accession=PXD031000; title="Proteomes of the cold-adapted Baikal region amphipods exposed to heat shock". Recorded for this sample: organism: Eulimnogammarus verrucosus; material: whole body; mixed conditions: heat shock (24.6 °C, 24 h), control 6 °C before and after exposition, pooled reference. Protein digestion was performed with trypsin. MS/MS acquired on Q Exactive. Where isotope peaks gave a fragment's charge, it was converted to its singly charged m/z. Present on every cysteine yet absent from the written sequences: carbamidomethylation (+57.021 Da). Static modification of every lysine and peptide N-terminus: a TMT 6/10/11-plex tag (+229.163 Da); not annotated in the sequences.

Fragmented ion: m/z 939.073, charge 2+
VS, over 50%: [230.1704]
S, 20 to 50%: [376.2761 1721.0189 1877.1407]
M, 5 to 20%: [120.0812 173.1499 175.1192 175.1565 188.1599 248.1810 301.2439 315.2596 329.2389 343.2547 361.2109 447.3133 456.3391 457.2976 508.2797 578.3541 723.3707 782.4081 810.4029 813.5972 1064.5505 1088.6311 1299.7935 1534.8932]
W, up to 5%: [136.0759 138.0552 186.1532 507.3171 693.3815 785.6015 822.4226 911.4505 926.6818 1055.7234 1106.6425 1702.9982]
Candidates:
1. LIKLEEDMAK (50%)
2. IIKLEEDMAK (50%)
Neutral mass: 1876.131 Da
What each peak is for the first candidate: {"230.1704": "intact tag", "315.2596": "a1", "343.2547": "b1", "376.2761": "y1", "447.3133": "y2", "456.3391": "b2", "578.3541": "y3", "693.3815": "y4", "785.6015": "a3", "813.5972": "b3", "822.4226": "y5", "926.6818": "b4", "1055.7234": "b5", "1064.5505": "y7", "1299.7935": "b7", "1534.8932": "y9", "1877.1407": "prec"}